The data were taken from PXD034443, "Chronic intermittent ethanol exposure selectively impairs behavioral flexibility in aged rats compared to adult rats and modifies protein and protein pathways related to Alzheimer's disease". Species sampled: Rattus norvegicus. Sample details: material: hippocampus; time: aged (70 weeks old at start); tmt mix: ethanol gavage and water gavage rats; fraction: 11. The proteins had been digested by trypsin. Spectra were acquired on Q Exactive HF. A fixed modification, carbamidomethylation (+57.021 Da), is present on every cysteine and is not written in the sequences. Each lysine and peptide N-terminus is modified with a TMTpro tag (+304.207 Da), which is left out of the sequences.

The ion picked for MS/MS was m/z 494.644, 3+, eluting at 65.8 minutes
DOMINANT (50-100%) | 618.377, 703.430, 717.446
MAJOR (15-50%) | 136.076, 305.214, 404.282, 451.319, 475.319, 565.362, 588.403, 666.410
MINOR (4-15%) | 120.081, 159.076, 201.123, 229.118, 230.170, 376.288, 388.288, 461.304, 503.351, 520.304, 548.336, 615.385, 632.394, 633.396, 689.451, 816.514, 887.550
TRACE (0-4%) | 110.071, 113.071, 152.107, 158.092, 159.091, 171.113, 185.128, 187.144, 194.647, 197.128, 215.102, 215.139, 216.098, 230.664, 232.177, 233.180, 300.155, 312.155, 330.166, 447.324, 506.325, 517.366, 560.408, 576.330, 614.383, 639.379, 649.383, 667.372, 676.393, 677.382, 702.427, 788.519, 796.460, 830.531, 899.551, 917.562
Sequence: VAIDLTNK
How sure: 0.99
Runners-up: n/a
Modified residues: only the fixed ones; Share of listed intensity explained: 59%; Backbone bonds with an ion: 7 of 7; Protein's organism: Rattus norvegicus; Observed mass: 1480.910 Da; Residues the ladder does not order: none
Ion assignments:
185.128 → int AI
187.144 → int LT-CO
197.128 → int LT-H2O
201.123 → int ID-CO
215.139 → int LT
216.098 → int TN
229.118 → int ID
300.155 → int AID
305.214 → tag ion
312.155 → int DLT-H2O
330.166 → int DLT
376.288 → a1
404.282 → b1
447.324 → a2
451.319 → y1
475.319 → b2
548.336 → y2-NH3
560.408 → a3
565.362 → y2
588.403 → b3
649.383 → y3-NH3
666.410 → y3
703.430 → b4
788.519 → a5
816.514 → b5
899.551 → b6-H2O
917.562 → b6